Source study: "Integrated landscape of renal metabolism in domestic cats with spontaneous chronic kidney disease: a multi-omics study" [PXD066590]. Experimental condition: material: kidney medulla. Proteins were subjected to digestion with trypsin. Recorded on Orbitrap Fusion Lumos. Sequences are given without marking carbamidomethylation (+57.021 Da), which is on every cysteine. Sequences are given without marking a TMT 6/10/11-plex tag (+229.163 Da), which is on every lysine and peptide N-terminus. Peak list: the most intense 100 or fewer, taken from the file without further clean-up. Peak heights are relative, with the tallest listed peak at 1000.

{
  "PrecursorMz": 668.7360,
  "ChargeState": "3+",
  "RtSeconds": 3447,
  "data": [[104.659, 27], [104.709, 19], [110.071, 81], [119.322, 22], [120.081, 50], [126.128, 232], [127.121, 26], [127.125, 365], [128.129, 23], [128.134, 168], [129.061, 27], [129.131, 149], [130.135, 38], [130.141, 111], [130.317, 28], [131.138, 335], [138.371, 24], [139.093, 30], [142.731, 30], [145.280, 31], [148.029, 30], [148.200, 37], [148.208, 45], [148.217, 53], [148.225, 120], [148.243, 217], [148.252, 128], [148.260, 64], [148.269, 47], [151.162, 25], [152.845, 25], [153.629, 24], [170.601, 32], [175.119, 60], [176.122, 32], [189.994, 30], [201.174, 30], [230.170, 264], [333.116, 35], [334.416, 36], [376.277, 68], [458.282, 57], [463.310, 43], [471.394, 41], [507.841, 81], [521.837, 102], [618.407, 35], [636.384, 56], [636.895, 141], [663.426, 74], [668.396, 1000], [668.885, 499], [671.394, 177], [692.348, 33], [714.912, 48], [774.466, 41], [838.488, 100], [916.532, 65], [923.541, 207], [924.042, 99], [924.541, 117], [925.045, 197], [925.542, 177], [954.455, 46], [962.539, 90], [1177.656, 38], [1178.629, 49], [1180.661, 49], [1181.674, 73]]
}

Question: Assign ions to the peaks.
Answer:
376.277 y_1 +K
463.310 y_2 +S
663.426 y_4 +SI
962.539 y_7 +PSD
838.488 y_11++
458.282 b_2 +VE
521.837 b_5++ +LNK
671.394 b_8++ +PSD
714.912 b_9++ +S
230.170 cleaved tag
126.128 tag reporter
127.121 tag reporter
127.125 tag reporter
128.129 tag reporter
128.134 tag reporter
129.131 tag reporter
130.135 tag reporter
130.141 tag reporter
131.138 tag reporter

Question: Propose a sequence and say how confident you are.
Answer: VELNKPSDSISK - 0.99

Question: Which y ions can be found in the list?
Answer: y1, y2, y4, y7 and y11.

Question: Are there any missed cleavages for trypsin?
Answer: Missed sites: 0.

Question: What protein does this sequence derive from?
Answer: hypoxia-inducible factor-proline dioxygenase (EGLN1, A0ABI7XJX6), residues 425 to 436.